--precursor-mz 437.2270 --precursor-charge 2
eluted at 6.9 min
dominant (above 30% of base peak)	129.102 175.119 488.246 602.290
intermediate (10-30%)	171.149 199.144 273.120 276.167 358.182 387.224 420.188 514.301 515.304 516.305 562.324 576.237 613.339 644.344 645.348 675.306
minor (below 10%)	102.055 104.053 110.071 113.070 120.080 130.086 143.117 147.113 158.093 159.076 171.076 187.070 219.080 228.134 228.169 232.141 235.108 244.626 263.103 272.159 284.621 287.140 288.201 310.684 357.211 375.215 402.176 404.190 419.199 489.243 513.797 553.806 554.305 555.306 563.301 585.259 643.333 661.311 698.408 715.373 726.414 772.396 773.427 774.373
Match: TGINPDTR 0.99
PTMs: none
Chemical formula: C35H60N12O14
Monoisotopic mass: 872.4352 Da
Precursor error: +4.9 ppm
Share of listed intensity explained: 33%
Bond coverage: 6 of 7
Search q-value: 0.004
Ions assigned: 175.119 y1 +R; 276.167 y2 +T; 488.246 y4 +PD; 244.626 y4^2; 602.290 y5 +N; 715.373 y6 +I; 772.396 y7 +G; 159.076 b2 +TG; 272.159 b3 +I; 158.093 y1-NH3; 585.259 y5-NH3

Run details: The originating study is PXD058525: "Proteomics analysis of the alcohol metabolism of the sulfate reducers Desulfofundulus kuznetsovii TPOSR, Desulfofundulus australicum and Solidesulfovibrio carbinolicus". Sample conditions: organism: Desulfofundulus kuznetsovii; strain: TPOSR; material: cells; genotype: wild type; treatment: electron donor: lactate (control); dose: 20 mM; time: mid-exponential phase; setting: 55 °C. Protein cleavage by trypsin. Fragmentation was carried out by HCD, with Orbitrap Exploris 480 as the instrument.